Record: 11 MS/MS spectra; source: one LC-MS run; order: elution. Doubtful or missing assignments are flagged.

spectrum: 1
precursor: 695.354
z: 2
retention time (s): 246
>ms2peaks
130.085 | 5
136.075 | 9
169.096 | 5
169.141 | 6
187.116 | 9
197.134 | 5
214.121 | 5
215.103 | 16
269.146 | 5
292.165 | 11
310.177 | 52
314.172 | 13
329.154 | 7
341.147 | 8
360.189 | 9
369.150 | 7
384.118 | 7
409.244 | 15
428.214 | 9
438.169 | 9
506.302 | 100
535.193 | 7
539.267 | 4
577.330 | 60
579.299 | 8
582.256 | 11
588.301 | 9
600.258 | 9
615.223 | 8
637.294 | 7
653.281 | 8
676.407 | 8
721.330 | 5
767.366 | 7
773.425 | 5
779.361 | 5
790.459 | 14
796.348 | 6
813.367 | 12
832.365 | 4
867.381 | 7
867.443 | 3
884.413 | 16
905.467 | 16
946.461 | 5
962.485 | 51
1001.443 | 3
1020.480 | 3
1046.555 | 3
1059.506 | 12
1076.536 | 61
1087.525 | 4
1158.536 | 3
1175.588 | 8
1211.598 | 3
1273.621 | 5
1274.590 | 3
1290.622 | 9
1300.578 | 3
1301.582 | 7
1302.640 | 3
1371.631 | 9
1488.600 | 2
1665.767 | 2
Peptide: VDVNGDNVAPVYK, probability 99%
Fragment annotation: 310.18 is y2, 409.24 is y3, 506.30 is y4, 577.33 is y5, 676.41 is y6, 790.46 is y7, 905.47 is y8, 962.49 is y9, 1076.54 is y10, 1175.59 is y11, 588.30 is y11^2+, 1290.62 is y12, 215.10 is b2, 314.17 is b3, 428.21 is b4, 600.26 is b6, 813.37 is b8, 884.41 is b9, 130.09 is y1-NH3, 292.17 is y2-H2O, 773.43 is y7-NH3, 1059.51 is y10-NH3, 579.30 is y11-H2O^2+, 1273.62 is y12-NH3, 637.29 is y12-NH3^2+, 582.26 is b6-H2O, 796.35 is b8-NH3, 867.38 is b9-NH3, 169.10 is internal-AP, 360.19 is internal-PVY, 136.08 is imm Y

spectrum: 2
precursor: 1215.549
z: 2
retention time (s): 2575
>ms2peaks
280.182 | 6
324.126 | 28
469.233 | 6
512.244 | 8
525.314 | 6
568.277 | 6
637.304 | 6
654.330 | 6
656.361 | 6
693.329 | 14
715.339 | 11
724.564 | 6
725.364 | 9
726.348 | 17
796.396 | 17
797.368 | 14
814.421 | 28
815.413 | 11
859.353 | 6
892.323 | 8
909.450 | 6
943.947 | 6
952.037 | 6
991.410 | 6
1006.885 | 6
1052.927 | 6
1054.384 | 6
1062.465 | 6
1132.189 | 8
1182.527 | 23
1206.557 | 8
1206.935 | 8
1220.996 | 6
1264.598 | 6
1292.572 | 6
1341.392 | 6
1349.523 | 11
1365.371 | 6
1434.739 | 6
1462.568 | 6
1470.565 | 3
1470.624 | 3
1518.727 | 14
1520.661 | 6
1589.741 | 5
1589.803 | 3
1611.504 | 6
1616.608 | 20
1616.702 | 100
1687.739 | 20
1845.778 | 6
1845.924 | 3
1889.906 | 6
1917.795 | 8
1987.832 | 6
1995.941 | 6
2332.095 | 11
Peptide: VAANSAASAAPGLS(+79.97)PSSSMGSLSSDK, probability 90%
Fragment annotation: 693.33 is y7, 1182.53 is y12, 1349.52 is y13, 1616.70 is y16, 1687.74 is y17, 1845.78 is y19, 1987.83 is y21, 814.42 is b10, 1518.73 is y16-H3PO4, 1589.74 is y17-H3PO4, 1889.91 is y21-H3PO4, 568.28 is b7-NH3, 654.33 is b8-H2O, 725.36 is b9-H2O, 726.35 is b9-NH3, 796.40 is b10-H2O, 797.37 is b10-NH3, 1206.56 is parent-H2O^2+

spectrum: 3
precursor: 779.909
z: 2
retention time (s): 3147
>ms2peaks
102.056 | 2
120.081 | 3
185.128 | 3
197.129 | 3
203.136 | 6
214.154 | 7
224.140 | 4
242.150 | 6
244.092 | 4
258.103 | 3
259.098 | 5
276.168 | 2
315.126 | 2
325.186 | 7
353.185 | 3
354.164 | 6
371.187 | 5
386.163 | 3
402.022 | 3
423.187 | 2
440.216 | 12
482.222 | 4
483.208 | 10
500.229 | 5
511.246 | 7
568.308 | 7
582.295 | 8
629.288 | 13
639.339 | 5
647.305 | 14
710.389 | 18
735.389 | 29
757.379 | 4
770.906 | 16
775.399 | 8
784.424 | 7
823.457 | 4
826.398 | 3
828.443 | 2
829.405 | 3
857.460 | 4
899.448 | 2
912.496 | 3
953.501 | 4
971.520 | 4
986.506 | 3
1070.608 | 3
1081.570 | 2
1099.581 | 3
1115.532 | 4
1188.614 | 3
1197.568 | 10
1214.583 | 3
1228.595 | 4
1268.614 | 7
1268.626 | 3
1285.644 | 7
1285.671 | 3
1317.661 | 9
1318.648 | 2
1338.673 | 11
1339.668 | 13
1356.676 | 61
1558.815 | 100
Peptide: QLEEFKPVQDAAIA, probability 99%
Fragment annotation: 203.14 is y2, 784.42 is y8, 1188.61 is y11, 1317.66 is y12, 242.15 is b2, 371.19 is b3, 500.23 is b4, 647.31 is b5, 775.40 is b6, 971.52 is b8, 1099.58 is b9, 1214.58 is b10, 1285.64 is b11, 1356.68 is b12, 735.39 is b13^2+, 185.13 is y2-H2O, 224.14 is b2-H2O, 353.19 is b3-H2O, 354.16 is b3-NH3, 482.22 is b4-H2O, 483.21 is b4-NH3, 629.29 is b5-H2O, 757.38 is b6-H2O, 953.50 is b8-H2O, 1081.57 is b9-H2O, 1197.57 is b10-NH3, 1268.61 is b11-NH3, 1338.67 is b12-H2O, 1339.67 is b12-NH3, 214.15 is a2, 770.91 is parent-H2O^2+, 1558.82 is parent, 197.13 is internal-PV, 244.09 is internal-QD, 325.19 is internal-PVQ, 440.22 is internal-PVQD, 102.06 is imm E, 120.08 is imm F

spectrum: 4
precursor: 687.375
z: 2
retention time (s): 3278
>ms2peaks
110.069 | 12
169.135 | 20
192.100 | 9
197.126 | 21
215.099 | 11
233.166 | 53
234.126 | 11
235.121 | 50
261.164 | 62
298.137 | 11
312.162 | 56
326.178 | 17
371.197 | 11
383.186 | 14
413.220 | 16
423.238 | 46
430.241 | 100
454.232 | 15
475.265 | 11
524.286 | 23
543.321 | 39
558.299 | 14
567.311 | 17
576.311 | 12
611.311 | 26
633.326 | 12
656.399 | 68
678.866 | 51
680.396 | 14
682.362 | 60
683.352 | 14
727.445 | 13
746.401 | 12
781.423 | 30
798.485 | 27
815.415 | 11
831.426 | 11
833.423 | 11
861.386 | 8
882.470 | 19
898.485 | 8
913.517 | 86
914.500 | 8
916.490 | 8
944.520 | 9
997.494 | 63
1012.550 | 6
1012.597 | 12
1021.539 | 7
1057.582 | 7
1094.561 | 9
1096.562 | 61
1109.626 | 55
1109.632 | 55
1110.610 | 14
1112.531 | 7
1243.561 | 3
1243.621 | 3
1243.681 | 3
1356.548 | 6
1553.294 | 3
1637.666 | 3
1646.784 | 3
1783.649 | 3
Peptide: YTPVDAALIPTGR, probability 99%
Fragment annotation: 430.24 is y4, 543.32 is y5, 656.40 is y6, 727.45 is y7, 798.49 is y8, 913.52 is y9, 1012.60 is y10, 1109.63 is y11, 831.43 is b8, 944.52 is b9, 413.22 is y4-NH3, 678.87 is parent-NH3^2+, 454.23 is internal-PVDAA, 567.31 is internal-PVDAAL

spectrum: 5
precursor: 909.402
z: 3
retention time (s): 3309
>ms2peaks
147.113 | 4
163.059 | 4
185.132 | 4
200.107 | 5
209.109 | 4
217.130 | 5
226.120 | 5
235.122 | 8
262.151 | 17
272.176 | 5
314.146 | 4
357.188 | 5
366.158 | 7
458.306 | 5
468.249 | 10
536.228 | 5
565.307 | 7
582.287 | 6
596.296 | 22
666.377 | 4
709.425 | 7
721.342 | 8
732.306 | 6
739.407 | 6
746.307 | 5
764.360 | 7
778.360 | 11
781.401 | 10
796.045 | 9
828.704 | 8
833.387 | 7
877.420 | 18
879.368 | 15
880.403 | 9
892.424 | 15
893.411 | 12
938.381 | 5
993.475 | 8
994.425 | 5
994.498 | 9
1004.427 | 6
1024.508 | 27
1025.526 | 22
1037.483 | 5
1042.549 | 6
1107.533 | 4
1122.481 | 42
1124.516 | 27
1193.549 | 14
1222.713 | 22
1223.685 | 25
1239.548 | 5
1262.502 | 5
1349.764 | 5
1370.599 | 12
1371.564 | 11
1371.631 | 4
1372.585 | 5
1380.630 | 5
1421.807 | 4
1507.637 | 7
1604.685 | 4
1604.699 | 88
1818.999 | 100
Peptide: S(+79.97)GVPFSPVRDPHMDMTNGPATNYR, probability 85%
Fragment annotation: 892.42 is y8, 993.48 is y9, 1124.52 is y10, 1239.55 is y11, 1370.60 is y12, 1507.64 is y13, 1604.70 is y14, 1122.48 is b10, 1193.55 is y21-NH3^2+, 226.12 is b3-H3PO4, 1024.51 is b10-H3PO4, 994.43 is b18-H2O^2+, 366.16 is internal-PHM, 565.31 is internal-PVRDP

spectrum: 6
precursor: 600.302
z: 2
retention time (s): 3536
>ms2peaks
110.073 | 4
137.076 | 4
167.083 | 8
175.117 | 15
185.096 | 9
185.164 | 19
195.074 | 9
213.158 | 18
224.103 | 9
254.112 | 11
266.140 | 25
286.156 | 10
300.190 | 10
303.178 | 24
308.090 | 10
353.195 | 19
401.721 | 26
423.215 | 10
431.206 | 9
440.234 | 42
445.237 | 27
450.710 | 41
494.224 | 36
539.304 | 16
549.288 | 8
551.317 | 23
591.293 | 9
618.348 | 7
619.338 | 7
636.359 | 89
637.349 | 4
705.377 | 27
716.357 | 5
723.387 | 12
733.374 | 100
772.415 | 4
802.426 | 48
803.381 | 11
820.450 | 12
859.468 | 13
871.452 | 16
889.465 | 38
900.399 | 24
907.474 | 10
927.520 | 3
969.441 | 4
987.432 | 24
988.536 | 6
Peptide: LVSPS(+79.97)PVHQR, probability 99%
Fragment annotation: 175.12 is y1, 303.18 is y2, 440.23 is y3, 539.30 is y4, 636.36 is y5, 900.40 is y7, 450.71 is y7^2+, 987.43 is y8, 494.22 is y8^2+, 213.16 is b2, 300.19 is b3, 286.16 is y2-NH3, 423.22 is y3-NH3, 619.34 is y5-NH3, 705.38 is y6-H3PO4, 353.20 is y6-H3PO4^2+, 802.43 is y7-H3PO4, 401.72 is y7-H3PO4^2+, 889.47 is y8-H3PO4, 969.44 is y8-H2O, 445.24 is y8-H3PO4^2+, 988.54 is y9-H3PO4, 927.52 is b9-H3PO4, 185.16 is a2, 551.32 is parent-H3PO4^2+, 591.29 is parent-H2O^2+, 110.07 is imm H

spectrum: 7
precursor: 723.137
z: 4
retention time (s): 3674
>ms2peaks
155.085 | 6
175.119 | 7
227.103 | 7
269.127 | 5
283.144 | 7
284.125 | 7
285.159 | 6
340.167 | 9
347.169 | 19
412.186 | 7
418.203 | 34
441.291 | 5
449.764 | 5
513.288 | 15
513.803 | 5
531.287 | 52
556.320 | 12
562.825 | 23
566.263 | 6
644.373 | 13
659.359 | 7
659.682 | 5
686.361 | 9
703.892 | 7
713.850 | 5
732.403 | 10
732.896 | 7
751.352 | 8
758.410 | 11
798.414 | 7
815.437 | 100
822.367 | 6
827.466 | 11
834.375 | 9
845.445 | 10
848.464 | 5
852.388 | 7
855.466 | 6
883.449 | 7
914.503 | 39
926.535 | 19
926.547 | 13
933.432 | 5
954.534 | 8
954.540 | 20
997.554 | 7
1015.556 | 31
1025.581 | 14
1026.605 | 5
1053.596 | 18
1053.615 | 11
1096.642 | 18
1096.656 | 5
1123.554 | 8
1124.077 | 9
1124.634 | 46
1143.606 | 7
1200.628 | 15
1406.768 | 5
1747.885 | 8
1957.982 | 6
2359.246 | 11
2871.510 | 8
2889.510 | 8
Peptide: RGVKDEGLVVAPGQGPEGQTVGNIIAGDR, probability 99%
Fragment annotation: 175.12 is y1, 347.17 is y3, 418.20 is y4, 531.29 is y5, 644.37 is y6, 758.41 is y7, 815.44 is y8, 914.50 is y9, 1015.56 is y10, 1143.61 is y11, 1200.63 is y12, 883.45 is y18^2+, 441.29 is b4, 556.32 is b5, 855.47 is b8, 954.53 is b9, 1053.60 is b10, 1124.63 is b11, 562.83 is b11^2+, 1406.77 is b14, 703.89 is b14^2+, 732.40 is b15^2+, 845.45 is b17^2+, 2359.25 is b24, 848.46 is b26^3+, 798.41 is y8-NH3, 997.55 is y10-H2O, 1747.89 is y18-H2O, 1957.98 is b20-H2O, 827.47 is a8, 926.54 is a9, 1096.64 is a11, 2889.51 is parent, 227.10 is internal-PE, 284.13 is internal-GPE

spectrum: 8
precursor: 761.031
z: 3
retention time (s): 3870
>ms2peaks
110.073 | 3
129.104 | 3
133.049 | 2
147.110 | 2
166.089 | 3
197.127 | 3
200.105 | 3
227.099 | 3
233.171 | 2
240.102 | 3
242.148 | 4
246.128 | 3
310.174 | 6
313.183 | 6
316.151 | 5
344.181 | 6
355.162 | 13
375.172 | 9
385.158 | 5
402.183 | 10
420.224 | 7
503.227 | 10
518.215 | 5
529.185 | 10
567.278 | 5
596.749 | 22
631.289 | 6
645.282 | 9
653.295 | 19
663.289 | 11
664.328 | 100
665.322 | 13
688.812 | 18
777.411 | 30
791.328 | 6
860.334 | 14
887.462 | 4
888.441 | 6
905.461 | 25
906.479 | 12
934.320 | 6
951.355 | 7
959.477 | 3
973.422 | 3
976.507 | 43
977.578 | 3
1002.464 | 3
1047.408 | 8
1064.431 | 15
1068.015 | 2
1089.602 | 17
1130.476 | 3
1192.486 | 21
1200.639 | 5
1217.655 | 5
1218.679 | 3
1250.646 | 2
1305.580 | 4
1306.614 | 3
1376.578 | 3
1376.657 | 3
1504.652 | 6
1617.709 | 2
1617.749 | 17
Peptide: VM(+15.99)QQQC(+57.02)C(+57.02)LQLAQIPEQYK, probability 99%
Fragment annotation: 147.11 is y1, 310.17 is y2, 567.28 is y4, 664.33 is y5, 777.41 is y6, 905.46 is y7, 976.51 is y8, 1089.60 is y9, 1217.66 is y10, 375.17 is b3, 503.23 is b4, 631.29 is b5, 791.33 is b6, 951.36 is b7, 1064.43 is b8, 1192.49 is b9, 1305.58 is b10, 1504.65 is b12, 1617.75 is b13, 420.22 is y3-H2O, 887.46 is y7-H2O, 888.44 is y7-NH3, 959.48 is y8-NH3, 1200.64 is y10-NH3, 934.32 is b7-NH3, 1047.41 is b8-NH3, 200.11 is internal-AQ, 242.15 is internal-LQ, 355.16 is internal-PEQ

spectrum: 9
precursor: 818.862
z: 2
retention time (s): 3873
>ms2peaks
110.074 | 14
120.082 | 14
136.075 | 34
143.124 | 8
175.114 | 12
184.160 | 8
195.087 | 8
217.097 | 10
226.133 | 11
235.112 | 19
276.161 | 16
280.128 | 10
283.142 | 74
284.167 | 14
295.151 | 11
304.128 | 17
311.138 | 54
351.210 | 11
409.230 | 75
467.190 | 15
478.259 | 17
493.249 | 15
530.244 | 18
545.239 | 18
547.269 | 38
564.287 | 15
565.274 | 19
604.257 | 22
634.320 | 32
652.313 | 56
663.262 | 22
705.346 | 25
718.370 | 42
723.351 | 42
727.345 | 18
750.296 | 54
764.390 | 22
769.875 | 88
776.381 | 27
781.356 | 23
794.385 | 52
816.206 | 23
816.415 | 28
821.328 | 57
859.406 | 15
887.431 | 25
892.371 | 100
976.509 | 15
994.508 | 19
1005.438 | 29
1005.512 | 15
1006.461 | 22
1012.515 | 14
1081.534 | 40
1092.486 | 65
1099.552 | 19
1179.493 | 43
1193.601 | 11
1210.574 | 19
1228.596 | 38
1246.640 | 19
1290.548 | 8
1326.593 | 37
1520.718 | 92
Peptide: YFFSSLAASSS(+79.97)PHR, probability 95%
Fragment annotation: 409.23 is y3, 663.26 is y5, 750.30 is y6, 821.33 is y7, 892.37 is y8, 1005.44 is y9, 1092.49 is y10, 1326.59 is y12, 311.14 is b2, 545.24 is b4, 887.43 is b8, 295.15 is y2-NH3, 478.26 is y4-H3PO4, 565.27 is y5-H3PO4, 652.31 is y6-H3PO4, 723.35 is y7-H3PO4, 794.39 is y8-H3PO4, 994.51 is y10-H3PO4, 1081.53 is y11-H3PO4, 1228.60 is y12-H3PO4, 727.35 is b6-H2O, 283.14 is a2, 769.88 is parent-H3PO4^2+, 120.08 is imm F, 136.08 is imm Y

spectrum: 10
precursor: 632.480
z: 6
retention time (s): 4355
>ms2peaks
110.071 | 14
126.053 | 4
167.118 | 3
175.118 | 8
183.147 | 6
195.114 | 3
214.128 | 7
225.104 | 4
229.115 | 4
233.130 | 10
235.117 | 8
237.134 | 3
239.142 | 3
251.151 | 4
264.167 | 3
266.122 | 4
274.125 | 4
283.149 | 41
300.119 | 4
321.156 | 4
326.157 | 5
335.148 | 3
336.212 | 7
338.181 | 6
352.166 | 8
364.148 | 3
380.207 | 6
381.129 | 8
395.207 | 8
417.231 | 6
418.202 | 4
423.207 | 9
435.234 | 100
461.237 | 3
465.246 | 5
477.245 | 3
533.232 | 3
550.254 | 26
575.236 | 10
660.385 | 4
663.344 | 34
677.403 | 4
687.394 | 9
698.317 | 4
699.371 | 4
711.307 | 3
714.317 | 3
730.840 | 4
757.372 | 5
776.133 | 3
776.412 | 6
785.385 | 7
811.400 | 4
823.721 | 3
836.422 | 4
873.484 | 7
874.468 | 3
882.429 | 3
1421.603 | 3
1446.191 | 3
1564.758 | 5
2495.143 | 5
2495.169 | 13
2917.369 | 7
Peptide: RGS(+79.97)PPPIPHENHM(+15.99)LPHLHVDHPPPMPLLDPYR, probability 65%; alternatively RGS(+79.97)PPPIPHENHMLPHLHVDHPPPM(+15.99)PLLDPYR, probability 25%
The fragments leave the site open.
Fragment annotation for the leading candidate: 175.12 is y1, 338.18 is y2, 435.23 is y3, 550.25 is y4, 663.34 is y5, 873.48 is y7, 214.13 is b2, 381.13 is b3, 575.24 is b5, 785.39 is b7, 882.43 is b8, 2495.14 is b21, 2917.37 is b25, 321.16 is y2-NH3, 418.20 is y3-NH3, 533.23 is y4-NH3, 1446.19 is y24-NH3^2+, 283.15 is b3-H3PO4, 380.21 is b4-H3PO4, 687.39 is b7-H3PO4, 757.37 is a7, 167.12 is internal-PP-CO, 195.11 is internal-PP, 235.12 is internal-PH, 237.13 is internal-HV, 251.15 is internal-HL, 423.21 is internal-PPPM, 465.25 is internal-LHVD, 477.25 is internal-IPHE, 699.37 is internal-PLLDPY, 110.07 is imm H

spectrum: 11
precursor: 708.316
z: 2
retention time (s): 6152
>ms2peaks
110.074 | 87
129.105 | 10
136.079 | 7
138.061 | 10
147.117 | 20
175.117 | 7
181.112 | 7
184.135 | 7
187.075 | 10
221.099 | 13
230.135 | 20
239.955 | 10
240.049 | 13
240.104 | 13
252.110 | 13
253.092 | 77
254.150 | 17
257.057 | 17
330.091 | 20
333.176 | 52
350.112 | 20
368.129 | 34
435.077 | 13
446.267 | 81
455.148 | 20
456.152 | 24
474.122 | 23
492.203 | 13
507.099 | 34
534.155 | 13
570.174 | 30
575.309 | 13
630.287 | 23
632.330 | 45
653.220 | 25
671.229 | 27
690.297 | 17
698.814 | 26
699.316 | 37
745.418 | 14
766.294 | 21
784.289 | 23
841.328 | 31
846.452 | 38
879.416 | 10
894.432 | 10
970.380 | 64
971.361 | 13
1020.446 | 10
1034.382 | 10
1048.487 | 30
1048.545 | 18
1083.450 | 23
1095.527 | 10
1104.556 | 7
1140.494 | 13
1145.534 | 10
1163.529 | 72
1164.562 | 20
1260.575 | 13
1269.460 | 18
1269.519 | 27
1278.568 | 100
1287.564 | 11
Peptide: HDDSDTLGEIGEK, probability 99%
Fragment annotation: 333.18 is y3, 446.27 is y4, 575.31 is y5, 632.33 is y6, 745.42 is y7, 846.45 is y8, 1163.53 is y11, 1278.57 is y12, 253.09 is b2, 455.15 is b4, 570.17 is b5, 671.23 is b6, 841.33 is b8, 970.38 is b9, 1083.45 is b10, 1140.49 is b11, 1269.52 is b12, 1145.53 is y11-H2O, 1260.58 is y12-H2O, 350.11 is b3-H2O, 653.22 is b6-H2O, 766.29 is b7-H2O, 699.32 is parent-H2O^2+, 110.07 is imm H

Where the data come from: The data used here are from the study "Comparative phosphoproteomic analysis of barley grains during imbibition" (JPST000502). Protease: trypsin. Mass spectrometer used: TripleTOF 5600.